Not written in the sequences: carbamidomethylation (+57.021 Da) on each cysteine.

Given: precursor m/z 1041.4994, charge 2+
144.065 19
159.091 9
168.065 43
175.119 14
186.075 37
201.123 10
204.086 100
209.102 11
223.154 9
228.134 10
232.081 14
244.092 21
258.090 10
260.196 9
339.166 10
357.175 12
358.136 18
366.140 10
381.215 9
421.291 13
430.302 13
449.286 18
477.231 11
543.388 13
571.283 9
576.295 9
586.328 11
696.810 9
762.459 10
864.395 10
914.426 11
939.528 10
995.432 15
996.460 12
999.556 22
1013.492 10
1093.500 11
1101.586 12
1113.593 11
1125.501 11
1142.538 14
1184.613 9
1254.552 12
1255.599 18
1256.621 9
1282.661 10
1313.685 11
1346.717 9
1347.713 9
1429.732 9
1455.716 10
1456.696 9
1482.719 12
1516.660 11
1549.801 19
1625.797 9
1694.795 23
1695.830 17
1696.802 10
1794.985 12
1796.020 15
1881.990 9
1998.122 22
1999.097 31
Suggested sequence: DQNLENLIEVNSHVSENK
How sure: 90%
Next best: none
Modified residues: none; Chemical formula: C86H140N26O34; Precursor mass error: -8.8 ppm; Explained intensity: 12%; Bonds covered: 7 of 17; From protein: Sciellin (SCEL, O95171); Stretches of unproven order: D1-Q2, L4-I8, N11-H13, S15-K18
Matched peaks:
b2: 244.092
b3: 358.136
y10: 1142.538
y9-NH3: 996.460
y4: 477.231
y10-NH3: 1125.501
y8: 914.426
y9: 1013.492
y5: 576.295

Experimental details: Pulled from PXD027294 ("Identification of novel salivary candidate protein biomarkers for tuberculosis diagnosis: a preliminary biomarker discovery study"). The biological source of the sample is Homo sapiens. Proteins were cut into peptides with trypsin. Fragmentation: HCD; instrument: Q Exactive.